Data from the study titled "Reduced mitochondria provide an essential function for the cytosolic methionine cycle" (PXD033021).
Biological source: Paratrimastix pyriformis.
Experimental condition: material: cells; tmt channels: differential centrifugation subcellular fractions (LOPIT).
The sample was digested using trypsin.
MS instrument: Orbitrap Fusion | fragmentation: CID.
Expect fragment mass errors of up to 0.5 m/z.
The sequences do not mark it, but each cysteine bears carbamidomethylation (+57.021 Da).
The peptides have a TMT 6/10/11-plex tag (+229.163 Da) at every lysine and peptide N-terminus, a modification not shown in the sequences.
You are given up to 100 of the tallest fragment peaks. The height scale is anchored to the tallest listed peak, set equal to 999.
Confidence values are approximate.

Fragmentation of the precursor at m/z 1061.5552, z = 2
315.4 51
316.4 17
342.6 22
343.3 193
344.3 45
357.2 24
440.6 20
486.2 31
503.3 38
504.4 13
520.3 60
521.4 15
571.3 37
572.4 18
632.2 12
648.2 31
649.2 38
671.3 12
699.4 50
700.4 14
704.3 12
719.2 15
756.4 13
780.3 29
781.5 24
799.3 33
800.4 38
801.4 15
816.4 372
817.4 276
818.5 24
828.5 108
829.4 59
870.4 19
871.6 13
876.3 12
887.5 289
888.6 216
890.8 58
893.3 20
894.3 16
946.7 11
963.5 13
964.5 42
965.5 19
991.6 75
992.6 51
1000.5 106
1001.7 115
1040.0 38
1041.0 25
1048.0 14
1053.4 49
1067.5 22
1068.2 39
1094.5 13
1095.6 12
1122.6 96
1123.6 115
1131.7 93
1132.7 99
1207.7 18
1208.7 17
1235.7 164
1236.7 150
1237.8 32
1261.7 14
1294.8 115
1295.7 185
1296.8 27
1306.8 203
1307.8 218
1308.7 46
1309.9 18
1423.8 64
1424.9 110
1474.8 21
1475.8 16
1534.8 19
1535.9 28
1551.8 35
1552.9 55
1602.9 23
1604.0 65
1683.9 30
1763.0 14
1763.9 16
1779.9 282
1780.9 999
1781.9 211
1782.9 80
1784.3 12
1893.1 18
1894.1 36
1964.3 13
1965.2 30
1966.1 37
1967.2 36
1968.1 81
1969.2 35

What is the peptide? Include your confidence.
LPMQEYMIAPAGAPTFR [99%]

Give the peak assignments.
y8 816.4
y9 887.5
y16 1779.9
b9 1306.8
b1 343.3
b8 1235.7
b8 isotope 1236.7
y12 1294.8
b5 828.5
y10 1000.5
b7 1122.6
y11 1131.7
b6 991.6
y13 1423.8
y4 520.3
b5 isotope 829.4
b6 isotope 992.6
a1 315.4
b4 699.4
y4-NH3 503.3
b3 571.3
y14 1551.8
b13 1602.9
b11 1474.8
b3 isotope 572.4
b11 isotope 1475.8
y4 isotope 521.4
b4 isotope 700.4
y4-NH3 isotope 504.4

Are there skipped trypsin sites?
The peptide contains none.

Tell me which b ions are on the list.
b1, b3, b4, b5, b6, b7, b8, b9, b11 and b13.

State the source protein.
phosphopyruvate hydratase (PAPYR_1396, A0SNX4), residues 162 to 178.